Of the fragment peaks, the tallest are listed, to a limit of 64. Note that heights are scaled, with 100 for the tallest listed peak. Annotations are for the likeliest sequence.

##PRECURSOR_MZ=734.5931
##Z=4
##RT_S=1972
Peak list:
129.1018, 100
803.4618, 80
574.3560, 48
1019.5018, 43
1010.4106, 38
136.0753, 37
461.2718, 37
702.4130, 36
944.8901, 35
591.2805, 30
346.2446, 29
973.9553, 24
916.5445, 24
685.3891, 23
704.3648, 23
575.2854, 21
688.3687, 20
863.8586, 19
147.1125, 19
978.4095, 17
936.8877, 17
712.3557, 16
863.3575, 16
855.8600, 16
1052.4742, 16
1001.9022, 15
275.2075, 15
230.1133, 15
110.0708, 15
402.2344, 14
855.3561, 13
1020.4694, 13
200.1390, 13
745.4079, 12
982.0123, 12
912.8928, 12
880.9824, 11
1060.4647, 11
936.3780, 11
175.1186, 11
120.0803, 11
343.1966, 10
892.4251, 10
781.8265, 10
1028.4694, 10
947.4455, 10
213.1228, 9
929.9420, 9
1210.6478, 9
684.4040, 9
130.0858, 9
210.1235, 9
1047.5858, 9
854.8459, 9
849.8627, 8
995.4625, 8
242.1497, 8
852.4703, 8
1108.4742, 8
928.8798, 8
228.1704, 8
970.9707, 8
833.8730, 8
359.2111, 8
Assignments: 147.1125 is y1 +K, 275.2075 is y2 +K, 346.2446 is y3 +A, 461.2718 is y4 +D, 574.3560 is y5 +L, 702.4130 is y6 +Q, 803.4618 is y7 +T, 402.2344 is y7²⁺, 916.5445 is y8 +I, 1047.5858 is y9 +M, 1210.6478 is y10 +Y, 1052.4742 is y17²⁺, 228.1704 is b2 +KV, 591.2805 is b5 +M[Oxidation]SE, 704.3648 is b6 +L, 947.4455 is b8 +QD, 781.8265 is b13²⁺, 863.3575 is b14²⁺ +Y, 944.8901 is b15²⁺ +Y, 1010.4106 is b16²⁺ +M, 129.1018 is y1-H2O, 130.0858 is y1-NH3, 684.4040 is y6-H2O, 685.3891 is y6-NH3, 343.1966 is y6-NH3²⁺, 1020.4694 is y17-CH4SO²⁺, 854.8459 is b14-NH3²⁺, 936.3780 is b15-NH3²⁺, 1001.9022 is b16-NH3²⁺, 1108.4742 is b18-H2O²⁺, 200.1390 is internal AK, 230.1133 is internal TQ, 242.1497 is internal LQ, 110.0708 is imm. H, 136.0753 is imm. Y, 863.8586 is b14²⁺ iso1, 936.8877 is b15-NH3²⁺ iso1
Call: KVM[Oxidation]SELQDM[Oxidation]DESHYYMITQLDAKK
Assignment confidence: very high
Modifications: oxidation on M3 and oxidation on M9; Chemical formula: C125H199N31O44S3; Theoretical neutral mass: 2934.3449 Da; Precursor mass error: -0.6 ppm; Intensity explained: 70%; Backbone bonds with an ion: 16 of 23; Stretches of unproven order: K1-V2, M3-E5, M9-H13

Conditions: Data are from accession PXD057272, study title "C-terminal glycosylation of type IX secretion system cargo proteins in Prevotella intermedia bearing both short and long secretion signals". Sample source (organism): Prevotella intermedia ATCC 25611 = DSM 20706. The sample: strain: ATCC 25611; medium: brain-heart infusion and tryptic soy broth with hemin, vitamin K and cysteine; time: 24 h growth. The enzyme used for digestion was trypsin. Acquired on Orbitrap Fusion Lumos.